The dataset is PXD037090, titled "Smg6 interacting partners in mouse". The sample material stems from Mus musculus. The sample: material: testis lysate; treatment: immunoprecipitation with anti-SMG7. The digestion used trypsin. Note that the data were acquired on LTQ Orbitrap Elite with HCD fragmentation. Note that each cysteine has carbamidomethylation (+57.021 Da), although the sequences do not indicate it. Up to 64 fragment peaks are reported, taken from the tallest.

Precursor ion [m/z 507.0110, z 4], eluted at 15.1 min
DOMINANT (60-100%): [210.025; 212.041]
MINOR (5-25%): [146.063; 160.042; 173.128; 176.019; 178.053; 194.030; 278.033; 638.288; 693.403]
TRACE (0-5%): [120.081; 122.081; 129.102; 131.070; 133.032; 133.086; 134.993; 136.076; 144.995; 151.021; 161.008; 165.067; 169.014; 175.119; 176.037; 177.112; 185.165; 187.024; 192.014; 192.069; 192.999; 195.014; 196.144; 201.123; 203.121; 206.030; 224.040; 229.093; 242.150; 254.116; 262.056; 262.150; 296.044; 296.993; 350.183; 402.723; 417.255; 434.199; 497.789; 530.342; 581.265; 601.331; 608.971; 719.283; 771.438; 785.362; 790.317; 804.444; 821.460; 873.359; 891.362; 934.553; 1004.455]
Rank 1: TVGRECSEATLQYLNKR (90%)
Formula: C84H141N27O29S
Cleavages seen: 7 of 16
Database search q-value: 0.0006
Protein match: RIKEN cDNA 4930407I10 gene (4930407I10Rik, D3Z5T8)
Position in protein: 270-286
Species: Mus musculus
Peak identities: y1 = 175.119; y3 = 417.255; y4 = 530.342; y5 = 693.403; y6 = 821.460; y7 = 934.553; y15+++ = 608.971; b2 = 201.123; y6-NH3++ = 402.723; a2 = 173.128; imm Y = 136.076